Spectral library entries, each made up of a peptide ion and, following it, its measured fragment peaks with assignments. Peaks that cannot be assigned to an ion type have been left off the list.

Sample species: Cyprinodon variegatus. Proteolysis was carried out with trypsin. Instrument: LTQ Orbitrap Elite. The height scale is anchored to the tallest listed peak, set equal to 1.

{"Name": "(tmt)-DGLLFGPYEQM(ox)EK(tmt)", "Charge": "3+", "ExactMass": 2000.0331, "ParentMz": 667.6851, "ions": [[120.081, 0.33, "imm(F)"], [136.076, 0.07, "imm(Y)"], [155.082, 0.14, "int(GP)"], [230.170, 0.37, "intact tag"], [376.275, 0.36, "y1"], [390.167, 0.05, "int(PYE)"], [402.218, 0.20, "b2"], [487.308, 0.46, "a3"], [505.318, 0.39, "y2"], [515.302, 1.00, "b3"], [588.356, 0.27, "y3-64"], [600.391, 0.17, "a4"], [628.387, 0.97, "b4"], [652.355, 0.08, "y3"], [716.412, 0.16, "y4-64"], [747.460, 0.14, "a5"], [775.455, 0.32, "b5"], [832.476, 0.74, "b6"], [845.451, 0.08, "y5-64"]]}
Estimated confidence: confident, 99%

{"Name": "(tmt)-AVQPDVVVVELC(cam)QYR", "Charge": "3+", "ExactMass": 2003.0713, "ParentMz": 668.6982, "ions": [[175.119, 0.28, "y1"], [301.208, 0.15, "b1"], [400.276, 0.24, "b2"], [528.335, 0.69, "b3"], [626.274, 0.14, "y4"], [739.353, 0.28, "y5"], [740.414, 1.00, "b5"], [839.486, 0.18, "b6"], [868.396, 0.23, "y6"], [938.549, 0.19, "b7"], [967.462, 0.21, "y7"]]}
Estimated confidence: confident, 99%

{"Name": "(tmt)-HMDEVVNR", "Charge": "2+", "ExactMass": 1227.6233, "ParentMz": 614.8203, "ions": [[110.071, 0.25, "imm(H)"], [112.087, 0.09, "imm(R-17)"], [158.093, 0.18, "y1-17"], [175.119, 0.72, "y1"], [230.170, 1.00, "intact tag"], [272.135, 0.29, "y2-17"], [289.162, 0.08, "y2"], [339.234, 0.13, "a1"], [344.146, 0.07, "int(DEV)"], [367.229, 0.33, "b1"], [371.204, 0.05, "y3-17"], [376.117, 0.19, "int(MDE)"], [388.229, 0.10, "y3"], [475.187, 0.07, "int(MDEV)"], [487.298, 0.20, "y4"], [498.270, 0.07, "b2"], [714.346, 0.44, "y6-17"], [731.368, 0.18, "y6"], [742.340, 0.95, "b4"], [813.413, 0.15, "a5"], [841.408, 0.20, "b5"], [862.407, 0.33, "y7"]]}
Estimated confidence: confident, 99%

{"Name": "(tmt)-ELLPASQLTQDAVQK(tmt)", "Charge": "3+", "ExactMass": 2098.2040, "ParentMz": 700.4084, "ions": [[101.070, 0.07, "imm(Q)"], [141.102, 0.02, "int(PA-28)"], [169.097, 0.06, "int(PA)"], [216.097, 0.06, "int(SQ)"], [230.113, 0.03, "int(TQ)"], [230.170, 0.27, "intact tag"], [238.119, 0.07, "int(PAS-18)"], [244.093, 0.04, "int(QD)"], [256.129, 0.02, "int(PAS)"], [315.130, 0.04, "int(QDA)"], [331.219, 0.03, "a1"], [345.141, 0.06, "int(TQD)"], [359.213, 0.16, "b1"], [376.276, 0.23, "y1"], [384.188, 0.04, "int(PASQ)"], [444.303, 0.06, "a2"], [472.296, 0.36, "b2"], [486.325, 0.03, "y2-18"], [487.306, 0.07, "y2-17"], [504.335, 0.28, "y2"], [557.387, 0.06, "a3"], [585.380, 1.00, "b3"], [603.403, 0.13, "y3"], [674.440, 0.13, "y4"], [682.436, 0.12, "b4"], [725.475, 0.03, "a5"], [753.471, 0.26, "b5"], [789.467, 0.11, "y5"], [822.492, 0.10, "b6-18"], [840.503, 0.16, "b6"], [900.498, 0.04, "y6-17"], [917.525, 0.07, "y6"], [940.567, 0.02, "a7"], [950.549, 0.04, "b7-18"], [968.559, 0.15, "b7"], [1018.573, 0.06, "y7"]]}
Estimated confidence: confident, 99%